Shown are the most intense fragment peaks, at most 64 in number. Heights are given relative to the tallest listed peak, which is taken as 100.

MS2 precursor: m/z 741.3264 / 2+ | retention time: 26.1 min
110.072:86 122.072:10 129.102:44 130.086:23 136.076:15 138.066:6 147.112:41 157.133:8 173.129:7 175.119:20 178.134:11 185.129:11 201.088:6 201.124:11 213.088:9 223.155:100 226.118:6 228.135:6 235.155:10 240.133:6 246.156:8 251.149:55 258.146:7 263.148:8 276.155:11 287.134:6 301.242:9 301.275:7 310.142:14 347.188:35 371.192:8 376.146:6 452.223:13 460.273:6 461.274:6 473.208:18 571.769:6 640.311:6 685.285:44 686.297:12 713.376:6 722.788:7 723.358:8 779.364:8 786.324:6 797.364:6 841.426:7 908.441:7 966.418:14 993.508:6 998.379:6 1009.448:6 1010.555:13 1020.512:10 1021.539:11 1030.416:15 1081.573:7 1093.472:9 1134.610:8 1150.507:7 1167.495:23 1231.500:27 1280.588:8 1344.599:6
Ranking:
- HINSPM(+15.99)TPDYM(+31.99)K, 80%
- HINSP(+15.99)MTPDYM(+31.99)K, 5%
The peaks do not settle the modification site.
From protein: Glyceraldehyde-3-phosphate dehydrogenase (PANT1444_LOCUS10262, A0A7S0EMD8); Protein positions: 54-65
Fragment annotation (first sequence):
H immonium	110.07
y1-H2O	129.10
y1-NH3	130.09
Y immonium	136.08
y1	147.11
internal PD	213.09
a2	223.16
internal IN	228.14
b2	251.15
y2	310.14
b3-H2O	347.19
b4	452.22
y3	473.21
y5	685.29
b7-H2O	779.36
y6	786.32
b7	797.36
y8-CH4SO	966.42
b9	1009.45
y8	1030.42
y10-CH4SO	1167.50
y10	1231.50
y11-CH4SO	1280.59
y11	1344.60

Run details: Experimental condition: method: Q Exactive HF. Proteolysis: trypsin. Fragmentation used: HCD.